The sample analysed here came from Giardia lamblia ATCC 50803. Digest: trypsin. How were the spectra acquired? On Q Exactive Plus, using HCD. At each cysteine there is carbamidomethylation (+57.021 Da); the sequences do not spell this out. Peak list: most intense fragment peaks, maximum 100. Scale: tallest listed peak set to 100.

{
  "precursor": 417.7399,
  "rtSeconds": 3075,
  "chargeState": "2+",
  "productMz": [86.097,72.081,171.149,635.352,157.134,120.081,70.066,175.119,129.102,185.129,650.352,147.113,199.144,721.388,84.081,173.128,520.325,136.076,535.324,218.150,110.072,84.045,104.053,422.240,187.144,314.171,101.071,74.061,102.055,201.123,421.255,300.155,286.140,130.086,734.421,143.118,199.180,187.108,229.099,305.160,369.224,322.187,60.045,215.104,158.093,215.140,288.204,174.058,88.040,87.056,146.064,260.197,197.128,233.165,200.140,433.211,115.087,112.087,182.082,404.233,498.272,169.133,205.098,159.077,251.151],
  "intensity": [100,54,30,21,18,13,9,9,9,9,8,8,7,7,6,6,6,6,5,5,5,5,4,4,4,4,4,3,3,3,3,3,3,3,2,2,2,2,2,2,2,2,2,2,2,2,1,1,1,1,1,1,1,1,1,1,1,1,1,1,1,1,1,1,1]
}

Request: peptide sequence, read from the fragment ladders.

Converting the precursor at m/z 417.7399 (2+) to neutral mass gives 833.465 Da.

With water plus a proton (19.018) as the starting point, the y ladder from the C-terminus reads:
y1 147.113: +128.095 = K
y2 218.150: +71.037 = A
y4 422.240: +204.090 = a gap consistent with F + G
y5 535.324: +113.084 = L/I
y6 650.352: +115.028 = D
y7 721.388: +71.036 = A
What is left from the last y ion to MH+: 113.08 = L/I

b ladder (N-terminus first), start = proton (1.007):
b2 185.129: +184.122 = a gap consistent with A + L/I
b3 300.155: +115.026 = D

These singly charged ions give only part of the sequence: LADL(204.090 Da)AK. Read L as L or I.

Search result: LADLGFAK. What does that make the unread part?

Gap 204.090 -> GF (204.090)
Peptide mass: 833.465 Da (calculated).

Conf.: 99%
Fragment matches:
147.113 y1+
218.150 y2+
422.240 y4+
535.324 y5+
650.352 y6+
721.388 y7+
185.129 b2+
300.155 b3+
129.102 y1-H2O+
130.086 y1-NH3+
200.140 y2-H2O+
201.123 y2-NH3+
157.134 a2+
205.098 internal GF
286.140 internal DLG
433.211 internal DLGF
84.081 immonium K-NH3
86.097 immonium L/I
88.040 immonium D
120.081 immonium F
Probably mixed in: VVDVVFR [z=2] - y1+ 175.119, b2+ 199.144, b3+ 314.171, y2+ 322.187, y3+ 421.255, y4+ 520.325, y5+ 635.352, y6+ 734.421